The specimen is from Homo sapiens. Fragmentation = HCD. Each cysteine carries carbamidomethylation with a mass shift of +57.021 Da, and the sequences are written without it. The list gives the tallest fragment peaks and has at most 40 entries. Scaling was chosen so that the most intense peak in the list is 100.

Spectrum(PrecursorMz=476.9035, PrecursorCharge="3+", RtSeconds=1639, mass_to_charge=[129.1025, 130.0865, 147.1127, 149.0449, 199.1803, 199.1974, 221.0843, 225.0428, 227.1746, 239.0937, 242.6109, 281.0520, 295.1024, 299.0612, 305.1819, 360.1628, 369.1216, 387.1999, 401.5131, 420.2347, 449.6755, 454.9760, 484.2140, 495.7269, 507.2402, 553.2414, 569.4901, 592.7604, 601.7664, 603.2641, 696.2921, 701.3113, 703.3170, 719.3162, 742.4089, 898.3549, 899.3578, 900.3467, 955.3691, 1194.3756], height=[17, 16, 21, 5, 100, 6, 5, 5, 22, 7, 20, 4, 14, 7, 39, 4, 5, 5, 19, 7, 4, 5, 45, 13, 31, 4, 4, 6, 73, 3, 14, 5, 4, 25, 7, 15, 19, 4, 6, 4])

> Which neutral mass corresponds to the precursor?
(m/z − 1.00728) × 3 = 1427.689 Da.

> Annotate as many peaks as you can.
ion	m/z
y1 +K	147.1127
y3 +GT	305.1819
y5 +SD	507.2402
y7 +PD	719.3162
y7^2+	360.1628
y9^2+ +RD	495.7269
y10^2+ +D	553.2414
y11^2+ +P	601.7664
y11^3+	401.5131
b2 +LL	227.1746
y1-H2O	129.1025
y1-NH3	130.0865
y7-H2O	701.3113
y11-H2O^2+	592.7604
a2	199.1803
int PDRD	484.2140
int PDRDPD	696.2921

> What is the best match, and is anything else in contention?
LLPDRDPDSDGTK
Match confidence: 99%